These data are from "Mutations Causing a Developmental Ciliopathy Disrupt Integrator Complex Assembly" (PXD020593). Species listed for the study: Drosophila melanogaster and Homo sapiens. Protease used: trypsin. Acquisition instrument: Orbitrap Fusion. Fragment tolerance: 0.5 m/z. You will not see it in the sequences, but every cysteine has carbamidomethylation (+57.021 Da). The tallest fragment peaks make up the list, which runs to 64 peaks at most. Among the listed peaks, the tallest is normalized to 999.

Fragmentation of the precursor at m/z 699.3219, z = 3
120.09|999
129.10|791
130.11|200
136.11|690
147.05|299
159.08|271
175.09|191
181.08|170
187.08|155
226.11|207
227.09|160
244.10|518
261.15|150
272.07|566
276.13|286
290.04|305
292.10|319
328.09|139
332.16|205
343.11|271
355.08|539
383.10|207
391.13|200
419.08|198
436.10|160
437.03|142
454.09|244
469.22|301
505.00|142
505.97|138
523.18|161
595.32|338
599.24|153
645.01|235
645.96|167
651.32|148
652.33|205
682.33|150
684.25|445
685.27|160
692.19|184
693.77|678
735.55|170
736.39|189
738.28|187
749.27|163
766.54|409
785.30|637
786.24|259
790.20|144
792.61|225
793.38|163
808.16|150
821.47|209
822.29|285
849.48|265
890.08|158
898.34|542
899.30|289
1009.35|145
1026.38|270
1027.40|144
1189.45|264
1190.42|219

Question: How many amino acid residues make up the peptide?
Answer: It has 17 residues.

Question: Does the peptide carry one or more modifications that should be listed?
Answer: Modifications to report: none.

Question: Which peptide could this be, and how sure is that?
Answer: ECFQNEVYQLTSQHANK
Assignment confidence: secure

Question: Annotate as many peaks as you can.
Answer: Imm-F (120.09), y1-H2O (129.10), Imm-Y (136.11), y1 (147.05), y2-NH3 (244.10), y2 (261.15), b2-H2O (272.07), b2 (290.04), y3 (332.16), y9 3+ or y6 2+ (343.11), b3-H2O (419.08), y4 (469.22), y10 2+ (595.32), y11 2+ (645.01), y6 (684.25), y6 M+1 (685.27), y13 2+ (766.54), y7 (785.30), y7 M+1 (786.24), b6-H2O (790.20), b6 (808.16), y14-H2O 2+ (821.47), y8 (898.34), y8 M+1 (899.30), y9 (1026.38), y9 M+1 (1027.40), y10 (1189.45), y10 M+1 (1190.42)